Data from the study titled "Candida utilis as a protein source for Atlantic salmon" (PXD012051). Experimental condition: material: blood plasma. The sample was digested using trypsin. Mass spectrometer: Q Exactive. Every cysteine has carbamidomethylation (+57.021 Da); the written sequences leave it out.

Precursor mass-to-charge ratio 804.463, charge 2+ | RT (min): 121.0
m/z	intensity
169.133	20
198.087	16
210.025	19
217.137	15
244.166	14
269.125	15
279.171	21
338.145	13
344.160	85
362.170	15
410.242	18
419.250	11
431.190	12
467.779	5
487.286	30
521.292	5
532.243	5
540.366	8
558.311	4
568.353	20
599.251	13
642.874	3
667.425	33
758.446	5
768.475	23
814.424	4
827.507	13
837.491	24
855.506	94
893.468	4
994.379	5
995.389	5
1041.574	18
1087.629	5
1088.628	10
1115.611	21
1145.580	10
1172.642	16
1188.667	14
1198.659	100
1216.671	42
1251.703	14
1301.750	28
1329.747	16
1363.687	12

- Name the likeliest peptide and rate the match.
  RGIQIVTSPYTILF 99%

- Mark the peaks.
  279.17  y2
568.35  b5
667.43  b6
768.48  b7
855.51  b8
1115.61  b10
558.31  b10++
1216.67  b11
1329.75  b12
837.49  b8-H2O
419.25  b8-H2O++
467.78  b9-H2O++
1198.66  b11-H2O
827.51  a8
1087.63  a10
1188.67  a11
1301.75  a12
344.16  int. PYT-H2O
362.17  int. PYT

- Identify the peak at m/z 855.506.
  The ion b8 accounts for m/z 855.506: the first 8 residues (RGIQIVTS), charge 1+.

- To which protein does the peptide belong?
  Complement C3 (LOC106595495, A0A1S3QRL5), residues 357 to 370 (other genes whose proteins hold it: 3).

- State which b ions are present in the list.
  b5, b6, b7, b8, b10, b11 and b12.